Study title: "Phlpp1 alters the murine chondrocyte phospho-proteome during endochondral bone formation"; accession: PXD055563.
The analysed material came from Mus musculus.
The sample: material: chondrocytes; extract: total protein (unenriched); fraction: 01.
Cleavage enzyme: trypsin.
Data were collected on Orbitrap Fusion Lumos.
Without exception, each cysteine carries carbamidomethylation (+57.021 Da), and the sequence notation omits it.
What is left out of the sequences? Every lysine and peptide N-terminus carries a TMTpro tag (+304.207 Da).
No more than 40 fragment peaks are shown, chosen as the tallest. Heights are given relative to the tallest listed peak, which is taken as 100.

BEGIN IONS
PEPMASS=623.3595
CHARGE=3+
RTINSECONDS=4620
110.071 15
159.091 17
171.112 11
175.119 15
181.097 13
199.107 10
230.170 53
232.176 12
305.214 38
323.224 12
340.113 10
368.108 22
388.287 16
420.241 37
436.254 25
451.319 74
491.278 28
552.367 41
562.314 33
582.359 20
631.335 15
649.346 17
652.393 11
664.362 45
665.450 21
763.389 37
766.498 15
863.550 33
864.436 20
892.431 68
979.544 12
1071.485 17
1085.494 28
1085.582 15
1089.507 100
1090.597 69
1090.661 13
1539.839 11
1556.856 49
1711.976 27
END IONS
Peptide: DAASNEIPTLTK (99%)
Mods: only the fixed ones
Theoretical neutral mass: 1867.0548 Da
Mass error: +1.0 ppm
Intensity explained: 45%
Neutral mass: 1867.057 Da
Marked peaks: {"305.214": "tag ion", "420.241": "b(1)", "436.254": "y(9)+++", "451.319": "y(1)", "491.278": "b(2)", "552.367": "y(2)", "562.314": "b(3)", "631.335": "b(4)-H2O", "649.346": "b(4)", "665.450": "y(3)", "763.389": "b(5)", "766.498": "y(4)", "863.550": "y(5)", "864.436": "a(6)", "892.431": "b(6)"}